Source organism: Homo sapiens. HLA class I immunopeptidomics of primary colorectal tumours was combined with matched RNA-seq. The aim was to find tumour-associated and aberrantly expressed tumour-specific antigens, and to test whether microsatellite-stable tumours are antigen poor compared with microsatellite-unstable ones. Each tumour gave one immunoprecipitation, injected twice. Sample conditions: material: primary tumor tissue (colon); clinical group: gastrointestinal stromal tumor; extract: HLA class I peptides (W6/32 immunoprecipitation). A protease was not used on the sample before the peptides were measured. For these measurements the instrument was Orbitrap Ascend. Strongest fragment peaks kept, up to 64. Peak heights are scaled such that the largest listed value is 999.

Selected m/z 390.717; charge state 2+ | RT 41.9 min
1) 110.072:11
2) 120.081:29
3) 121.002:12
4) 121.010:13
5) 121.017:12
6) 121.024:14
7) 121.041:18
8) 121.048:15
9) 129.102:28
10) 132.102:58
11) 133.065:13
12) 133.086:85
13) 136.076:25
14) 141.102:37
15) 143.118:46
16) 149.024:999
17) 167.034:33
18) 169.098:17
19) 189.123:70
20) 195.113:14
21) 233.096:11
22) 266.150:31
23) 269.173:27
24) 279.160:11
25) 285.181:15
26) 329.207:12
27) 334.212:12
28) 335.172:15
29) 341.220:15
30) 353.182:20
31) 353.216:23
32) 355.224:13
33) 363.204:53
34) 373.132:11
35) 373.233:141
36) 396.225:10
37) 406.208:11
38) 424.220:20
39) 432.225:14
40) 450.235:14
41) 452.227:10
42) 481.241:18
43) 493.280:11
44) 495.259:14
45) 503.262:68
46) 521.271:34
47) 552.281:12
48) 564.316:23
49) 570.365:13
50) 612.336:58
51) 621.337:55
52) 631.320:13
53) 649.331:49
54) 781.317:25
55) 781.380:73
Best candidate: APPPASAGL
Probability correct: 60%
Also possible: PAPPASQL (15%); APSPAPAGL (15%); APPGTPQL (5%)
The evidence is split between these peptides.
Ion assignments (first sequence):
y2 189.123
b6-H2O 503.262
y1 132.102
y7 612.336
a8 621.337
b4 363.204
b8 649.331
a2 141.102
b6 521.271
b3 266.150
b2 169.098
b8-H2O 631.320
a6 493.280